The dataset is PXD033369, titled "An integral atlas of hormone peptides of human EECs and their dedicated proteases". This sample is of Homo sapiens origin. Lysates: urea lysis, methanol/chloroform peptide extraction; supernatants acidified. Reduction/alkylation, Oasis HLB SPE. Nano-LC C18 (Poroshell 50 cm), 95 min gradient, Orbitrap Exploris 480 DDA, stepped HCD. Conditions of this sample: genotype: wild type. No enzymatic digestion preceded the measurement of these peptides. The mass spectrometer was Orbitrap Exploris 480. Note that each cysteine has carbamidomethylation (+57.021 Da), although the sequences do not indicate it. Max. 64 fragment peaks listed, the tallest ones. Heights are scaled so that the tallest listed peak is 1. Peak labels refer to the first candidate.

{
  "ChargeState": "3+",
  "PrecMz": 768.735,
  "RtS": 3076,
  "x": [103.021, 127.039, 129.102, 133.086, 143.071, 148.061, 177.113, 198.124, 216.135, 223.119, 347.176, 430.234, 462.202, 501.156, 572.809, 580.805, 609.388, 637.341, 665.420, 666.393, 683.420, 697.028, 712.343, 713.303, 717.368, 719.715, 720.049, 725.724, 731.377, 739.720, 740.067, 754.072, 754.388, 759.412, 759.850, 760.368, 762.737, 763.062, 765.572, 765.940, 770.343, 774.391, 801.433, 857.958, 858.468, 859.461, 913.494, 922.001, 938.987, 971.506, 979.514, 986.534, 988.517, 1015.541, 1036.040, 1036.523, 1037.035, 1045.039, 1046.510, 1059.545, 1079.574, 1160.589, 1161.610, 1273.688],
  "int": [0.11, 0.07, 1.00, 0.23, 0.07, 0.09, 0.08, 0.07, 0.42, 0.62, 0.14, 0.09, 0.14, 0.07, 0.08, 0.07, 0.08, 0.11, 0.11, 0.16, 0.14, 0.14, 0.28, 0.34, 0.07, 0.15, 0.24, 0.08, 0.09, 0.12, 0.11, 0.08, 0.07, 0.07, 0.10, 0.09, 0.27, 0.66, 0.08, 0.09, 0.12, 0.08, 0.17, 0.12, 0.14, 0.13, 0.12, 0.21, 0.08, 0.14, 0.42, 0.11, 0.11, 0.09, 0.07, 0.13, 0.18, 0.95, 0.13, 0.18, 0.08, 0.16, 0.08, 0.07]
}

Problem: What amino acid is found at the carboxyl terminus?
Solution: That is glutamate (E).

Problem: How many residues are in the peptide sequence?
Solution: The peptide has 20 residues.

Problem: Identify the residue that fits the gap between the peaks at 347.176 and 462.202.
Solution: gap=115.026; residue=aspartate (D); residue mass=115.027

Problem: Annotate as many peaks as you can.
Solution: 148.061 y1 | 731.377 y6 | 859.461 y7 | 430.234 y7^2 | 988.517 y8 | 1059.545 y9 | 1160.589 y10 | 580.805 y10^2 | 1273.688 y11 | 637.341 y11^2 | 801.433 y14^2 | 857.958 y15^2 | 979.514 y17^2 | 1045.039 y18^2 | 697.028 y18^3 | 739.720 y19^3 | 216.135 b2 | 347.176 b3 | 462.202 b4 | 774.391 b7 | 572.809 b10^2 | 922.001 b16^2 | 986.534 b17^2 | 1036.040 y18-H2O^2 | 1036.523 y18-NH3^2 | 198.124 b2-H2O | 913.494 b16-NH3^2 | 762.737 parent-H2O^3 | 763.062 parent-NH3^3 | 858.468 y15^2 M+1

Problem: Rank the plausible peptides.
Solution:
#1 SKMDQLAKELTAEKRLEGQE [secure]